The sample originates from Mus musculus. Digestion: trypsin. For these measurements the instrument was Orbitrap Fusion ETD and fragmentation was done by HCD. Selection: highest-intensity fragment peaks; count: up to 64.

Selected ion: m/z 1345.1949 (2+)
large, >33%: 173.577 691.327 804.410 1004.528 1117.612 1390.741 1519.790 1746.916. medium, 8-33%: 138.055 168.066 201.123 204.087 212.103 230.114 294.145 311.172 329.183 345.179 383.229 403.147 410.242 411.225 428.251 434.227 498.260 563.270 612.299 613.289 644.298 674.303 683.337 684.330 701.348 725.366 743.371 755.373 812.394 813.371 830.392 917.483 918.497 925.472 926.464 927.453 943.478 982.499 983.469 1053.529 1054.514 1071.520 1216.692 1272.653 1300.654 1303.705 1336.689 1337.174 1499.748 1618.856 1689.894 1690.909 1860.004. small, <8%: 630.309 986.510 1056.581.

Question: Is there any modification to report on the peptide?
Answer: No, there is none to report.

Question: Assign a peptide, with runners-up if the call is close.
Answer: QTVVSDAELGAVESSVISLLQEAESK
Assignment confidence: 0.99

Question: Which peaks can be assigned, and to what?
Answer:
201.12  int. TV
212.10  b2-H2O
230.11  b2
311.17  b3-H2O
329.18  b3
345.18  y3-H2O
403.15  int. SDAE
410.24  b4-H2O
411.23  b4-NH3
428.25  b4
434.23  y4
498.26  b5-NH3
563.27  y5
612.30  b6-H2O
613.29  b6-NH3
630.31  b6
674.30  y6-NH3
683.34  b7-H2O
691.33  y6
701.35  b7
804.41  y7
813.37  b8-NH3
830.39  b8
925.47  b9-H2O
943.48  b9
983.47  b10-NH3
986.51  y9-H2O
1004.53  y9
1053.53  b11-H2O
1054.51  b11-NH3
1117.61  y10
1216.69  y11
1272.65  y25-NH3 2+
1303.71  y12
1336.69  precursor-NH3 2+
1390.74  y13
1519.79  y14
1618.86  y15
1689.89  y16
1690.91  y16 13C
1746.92  y17
1860.00  y18